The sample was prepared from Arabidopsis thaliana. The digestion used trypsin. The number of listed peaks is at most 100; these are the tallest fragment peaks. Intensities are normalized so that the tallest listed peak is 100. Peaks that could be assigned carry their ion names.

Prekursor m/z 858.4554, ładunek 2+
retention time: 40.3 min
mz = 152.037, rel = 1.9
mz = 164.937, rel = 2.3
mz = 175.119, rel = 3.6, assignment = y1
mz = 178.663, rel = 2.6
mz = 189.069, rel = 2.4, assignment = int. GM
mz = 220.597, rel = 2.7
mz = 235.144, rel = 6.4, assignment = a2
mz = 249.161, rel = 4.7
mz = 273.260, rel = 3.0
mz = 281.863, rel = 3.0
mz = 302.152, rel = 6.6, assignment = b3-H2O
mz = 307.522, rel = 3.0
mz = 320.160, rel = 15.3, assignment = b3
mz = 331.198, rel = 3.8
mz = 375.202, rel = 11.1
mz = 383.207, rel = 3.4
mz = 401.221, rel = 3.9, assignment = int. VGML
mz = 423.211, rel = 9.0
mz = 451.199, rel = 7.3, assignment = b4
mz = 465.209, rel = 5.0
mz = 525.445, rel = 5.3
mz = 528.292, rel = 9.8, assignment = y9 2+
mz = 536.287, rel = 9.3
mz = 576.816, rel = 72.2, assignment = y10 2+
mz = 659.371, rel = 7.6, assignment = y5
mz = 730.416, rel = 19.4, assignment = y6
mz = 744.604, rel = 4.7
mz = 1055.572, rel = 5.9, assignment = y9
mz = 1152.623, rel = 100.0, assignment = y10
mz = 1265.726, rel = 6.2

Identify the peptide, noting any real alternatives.
YVGMLPPLDAPHHLR 0.99

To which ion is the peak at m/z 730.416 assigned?
The ion observed at m/z 730.416 is y6. It represents the last 6 residues (APHHLR), charge 1+.

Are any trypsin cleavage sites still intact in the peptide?
No.

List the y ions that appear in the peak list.
y1, y5, y6, y9 and y10.

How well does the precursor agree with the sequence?
Error in ppm: -0.9 (calculated m/z 858.4561).